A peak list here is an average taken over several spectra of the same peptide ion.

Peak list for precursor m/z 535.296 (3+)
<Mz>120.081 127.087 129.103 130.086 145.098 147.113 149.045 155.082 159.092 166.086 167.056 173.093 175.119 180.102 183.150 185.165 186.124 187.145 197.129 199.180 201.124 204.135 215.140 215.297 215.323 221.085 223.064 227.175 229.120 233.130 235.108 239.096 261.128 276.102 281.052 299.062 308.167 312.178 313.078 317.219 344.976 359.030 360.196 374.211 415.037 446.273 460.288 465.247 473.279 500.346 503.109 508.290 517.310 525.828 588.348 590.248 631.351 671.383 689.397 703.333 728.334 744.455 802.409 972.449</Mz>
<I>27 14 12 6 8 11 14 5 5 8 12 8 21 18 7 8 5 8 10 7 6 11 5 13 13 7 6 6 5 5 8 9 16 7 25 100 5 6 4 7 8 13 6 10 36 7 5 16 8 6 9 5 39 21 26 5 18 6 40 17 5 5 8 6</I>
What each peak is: 175.119 [y1], 460.288 [y4], 517.310 [y5], 588.348 [y6], 689.397 [y7], 261.128 [b2], 374.211 [b3], 473.279 [b4], 703.333 [b6], 802.409 [b7], 671.383 [y7-H2O], 197.129 [b2-CH4SO], 233.130 [a2], 360.196 [int. M(ox)LV]
Peptide call: IM(ox)LVDDVITAGTAIR
Match confidence: 99%
Other contenders: nothing close
PTMs: oxidation on M2 | Monoisotopic mass: 1602.8651 Da | Backbone bonds with an ion: 10 of 14 | Residues the ladder does not order: I1-M2, T12-I14

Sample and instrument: The biological source of the sample is Escherichia coli. Precursors were fragmented using HCD.